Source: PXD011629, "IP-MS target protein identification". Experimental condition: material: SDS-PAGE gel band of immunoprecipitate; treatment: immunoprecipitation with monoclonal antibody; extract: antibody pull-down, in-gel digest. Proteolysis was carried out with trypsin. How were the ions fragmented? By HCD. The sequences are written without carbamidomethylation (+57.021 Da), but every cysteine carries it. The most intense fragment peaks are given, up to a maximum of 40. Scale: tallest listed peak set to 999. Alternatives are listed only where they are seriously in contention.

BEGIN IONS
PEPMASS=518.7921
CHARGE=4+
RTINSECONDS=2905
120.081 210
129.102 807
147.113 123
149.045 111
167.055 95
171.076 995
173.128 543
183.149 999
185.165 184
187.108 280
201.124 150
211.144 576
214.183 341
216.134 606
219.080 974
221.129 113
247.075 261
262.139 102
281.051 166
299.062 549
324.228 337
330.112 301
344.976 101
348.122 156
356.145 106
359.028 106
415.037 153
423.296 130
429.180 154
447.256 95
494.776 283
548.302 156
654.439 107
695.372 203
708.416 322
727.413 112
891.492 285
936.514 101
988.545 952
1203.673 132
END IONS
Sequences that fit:
1. DMTVPILVSKPPVFTGKDK	0.99
PTMs: none | Chemical formula: C95H158N22O27S | Monoisotopic mass: 2071.1387 Da | Mass error: +0.3 ppm | Matched intensity: 50% | Protein: Lipoamide acyltransferase component of branched-chain alpha-keto acid dehydrogenase complex, mitochondrial (DBT, P11182) | Taxon: Homo sapiens | Order not fixed by the main ion series: D1-M2, V4-I6, L7-V8, S9-K10, P12-V13, G16-K17
Ions assigned:
147.113,y1
262.139,y2
447.256,y4
548.302,y5
695.372,y6
891.492,y8
988.545,y9
494.776,y9(2+)
1203.673,y11
708.416,y13(2+)
247.075,b2
348.122,b3
129.102,y1-H2O
187.108,y3-NH3(2+)
330.112,b3-H2O
429.180,b4-H2O
219.080,a2
324.228,internal-PIL
423.296,internal-VPIL
120.081,imm(F)